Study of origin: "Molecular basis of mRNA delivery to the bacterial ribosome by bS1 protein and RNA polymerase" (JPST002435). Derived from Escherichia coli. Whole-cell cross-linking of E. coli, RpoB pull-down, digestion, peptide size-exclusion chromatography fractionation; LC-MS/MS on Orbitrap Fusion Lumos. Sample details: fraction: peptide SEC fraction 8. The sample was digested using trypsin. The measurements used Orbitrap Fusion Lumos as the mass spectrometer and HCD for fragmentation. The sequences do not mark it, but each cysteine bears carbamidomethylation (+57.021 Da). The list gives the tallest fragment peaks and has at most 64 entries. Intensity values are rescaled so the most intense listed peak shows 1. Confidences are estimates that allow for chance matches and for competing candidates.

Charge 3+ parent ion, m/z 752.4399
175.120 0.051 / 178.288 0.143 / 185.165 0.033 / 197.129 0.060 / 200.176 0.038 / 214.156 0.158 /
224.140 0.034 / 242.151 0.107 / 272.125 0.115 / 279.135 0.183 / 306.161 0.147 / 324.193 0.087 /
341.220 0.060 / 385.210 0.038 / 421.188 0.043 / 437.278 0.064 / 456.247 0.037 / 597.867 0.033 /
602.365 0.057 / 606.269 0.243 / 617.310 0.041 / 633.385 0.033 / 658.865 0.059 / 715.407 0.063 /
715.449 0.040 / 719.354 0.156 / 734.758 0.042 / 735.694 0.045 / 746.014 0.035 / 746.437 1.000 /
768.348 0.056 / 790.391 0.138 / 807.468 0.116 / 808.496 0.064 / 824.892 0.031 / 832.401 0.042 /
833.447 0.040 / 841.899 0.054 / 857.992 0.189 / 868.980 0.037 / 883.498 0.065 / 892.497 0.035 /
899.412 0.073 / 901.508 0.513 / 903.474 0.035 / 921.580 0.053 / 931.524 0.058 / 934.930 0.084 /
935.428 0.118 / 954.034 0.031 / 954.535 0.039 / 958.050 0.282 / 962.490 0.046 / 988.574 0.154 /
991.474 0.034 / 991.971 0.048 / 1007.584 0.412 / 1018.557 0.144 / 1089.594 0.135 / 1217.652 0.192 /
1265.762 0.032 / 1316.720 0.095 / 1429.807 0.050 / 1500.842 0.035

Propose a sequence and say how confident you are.
QIVLSTLALVQASSELGELKR
Est. probability: 99%

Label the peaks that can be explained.
175.120 y1 +R
602.365 y5
715.449 y6 +L
931.524 y8 +SE
1018.557 y9 +S
1089.594 y10 +A
1217.652 y11 +Q
1316.720 y12 +V
658.865 y12++
1429.807 y13 +L
715.407 y13++
1500.842 y14 +A
807.468 y15++ +L
857.992 y16++ +T
901.508 y17++ +S
958.050 y18++ +L
1007.584 y19++ +V
242.151 b2 +QI
341.220 b3 +V
892.497 y17-H2O++
224.140 b2-H2O
324.193 b3-NH3
437.278 b4-NH3
808.496 b8-H2O
921.580 b9-H2O
214.156 a2
746.437 prec-H2O+++

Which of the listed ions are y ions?
y1, y5, y6, y8, y9, y10, y11, y12, y13, y14, y15, y16, y17, y18 and y19.

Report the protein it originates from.
Ubiquinone biosynthesis protein UbiV (ubiV, P45475), residues 63 to 83.